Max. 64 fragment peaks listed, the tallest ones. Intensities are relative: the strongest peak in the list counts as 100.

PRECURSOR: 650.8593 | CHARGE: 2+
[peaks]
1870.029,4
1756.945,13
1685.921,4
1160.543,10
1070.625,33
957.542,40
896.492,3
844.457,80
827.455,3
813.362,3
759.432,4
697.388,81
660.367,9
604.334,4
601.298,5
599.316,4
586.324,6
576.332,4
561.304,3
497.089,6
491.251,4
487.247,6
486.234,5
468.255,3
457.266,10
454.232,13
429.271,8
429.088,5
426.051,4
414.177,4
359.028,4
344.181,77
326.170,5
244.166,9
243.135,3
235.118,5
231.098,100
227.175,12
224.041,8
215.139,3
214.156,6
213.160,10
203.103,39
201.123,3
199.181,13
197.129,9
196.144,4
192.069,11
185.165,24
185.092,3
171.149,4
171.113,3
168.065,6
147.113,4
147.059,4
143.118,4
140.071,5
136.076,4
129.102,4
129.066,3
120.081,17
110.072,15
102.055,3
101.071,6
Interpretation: TELLFPLNEPK (0.99)
Theoretical neutral mass: 1299.7075 Da
Precursor mass error: -2.6 ppm
Intensity explained: 70%
Backbone bonds with an ion: 7 of 10
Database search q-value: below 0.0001
From protein: ATP-dependent helicase/deoxyribonuclease subunit B (addB, P23477)
Residues: 409-419
Taxon: Bacillus subtilis
Peak assignments:
102.055 → imm E
120.081 → imm F
129.102 → y1-H2O
147.113 → y1
199.181 → int LL-CO
203.103 → a2
215.139 → int EL-CO
227.175 → int LL
231.098 → b2
243.135 → int EL
244.166 → y2
326.170 → b3-H2O
344.181 → b3
429.271 → a4
454.232 → int PLNE
457.266 → b4
487.247 → y4
586.324 → b5-H2O
604.334 → b5
697.388 → y6
844.457 → y7
957.542 → y8
1070.625 → y9

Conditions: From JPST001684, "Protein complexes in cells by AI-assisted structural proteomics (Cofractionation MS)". The specimen is from Bacillus subtilis subsp. subtilis str. 168. The sample: strain: 168. The peptides come from proteins digested with trypsin. Data were collected on Q Exactive.